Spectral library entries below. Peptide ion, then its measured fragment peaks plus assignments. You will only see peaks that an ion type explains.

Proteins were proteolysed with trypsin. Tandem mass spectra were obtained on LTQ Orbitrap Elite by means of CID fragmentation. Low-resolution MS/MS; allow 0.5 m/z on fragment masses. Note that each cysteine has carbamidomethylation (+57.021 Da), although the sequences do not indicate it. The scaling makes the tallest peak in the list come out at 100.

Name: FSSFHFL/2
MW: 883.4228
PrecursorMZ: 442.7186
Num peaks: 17
207.1 23 a2
217.1 12 b2-H2O
235.1 27 b2
279.2 5 y2
304.1 4 b3-H2O
316.7 31 y5-H2O++
416.2 14 y3
563.3 12 y4
588.3 2 b5-H2O
606.3 8 b5
632.3 22 y5-H2O
633.2 3 y5-H2O isotope
650.3 100 y5
651.3 8 y5 isotope
737.4 28 y6
738.3 3 y6 isotope
753.4 4 b6
ID confidence: near certain

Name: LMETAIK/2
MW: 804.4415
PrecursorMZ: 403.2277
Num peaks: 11
217.2 27 a2
245.1 15 b2
432.4 6 y4
433.3 2 y4 isotope
543.3 5 y5-H2O
561.4 100 y5
562.3 30 y5 isotope
659.4 3 b6
660.4 1 b6 isotope
692.4 20 y6
693.4 8 y6 isotope
ID confidence: near certain

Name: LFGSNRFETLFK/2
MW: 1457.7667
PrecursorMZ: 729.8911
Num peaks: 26
261.1 10 b2
294.1 57 y2
407.3 10 y3
508.4 52 y4
509.4 18 y4 isotope
571.5 14 y9++
600.0 48 y10++
637.5 11 y5
673.5 59 y11++
675.4 22 b6
784.4 12 y6
805.4 10 b7-NH3
822.5 15 b7
934.5 11 b8-NH3
940.6 11 y7
951.5 72 b8
952.5 35 b8 isotope
1034.6 22 b9-H2O
1052.5 51 b9
1053.5 31 b9 isotope
1165.6 100 b10
1166.6 68 b10 isotope
1198.7 35 y10
1199.7 33 y10 isotope
1312.7 68 b11
1313.7 61 b11 isotope
ID confidence: near certain

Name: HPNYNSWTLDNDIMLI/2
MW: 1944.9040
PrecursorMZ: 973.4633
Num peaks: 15
626.5 6 b5
729.4 15 b12++
785.9 30 b13++
851.5 44 b14++
881.4 11 b7-H2O
899.2 100 b7
908.0 86 b15++
1000.4 12 b8
1047.4 31 y9
1048.2 7 y9 isotope
1113.6 25 b9
1114.7 6 b9 isotope
1228.7 8 b10
1570.8 22 b13
1701.9 9 b14
ID confidence: near certain

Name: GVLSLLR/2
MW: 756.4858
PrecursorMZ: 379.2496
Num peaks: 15
129.1 17 a2
157.1 21 b2
175.2 3 y1
270.2 18 b3
288.3 11 y2
301.2 44 y5++
329.3 2 a4
339.2 2 b4-H2O
401.3 12 y3
452.3 7 b5-H2O
470.3 8 b5
488.4 58 y4
583.5 11 b6 or y5-H2O
601.5 100 y5
602.5 4 y5 isotope
ID confidence: near certain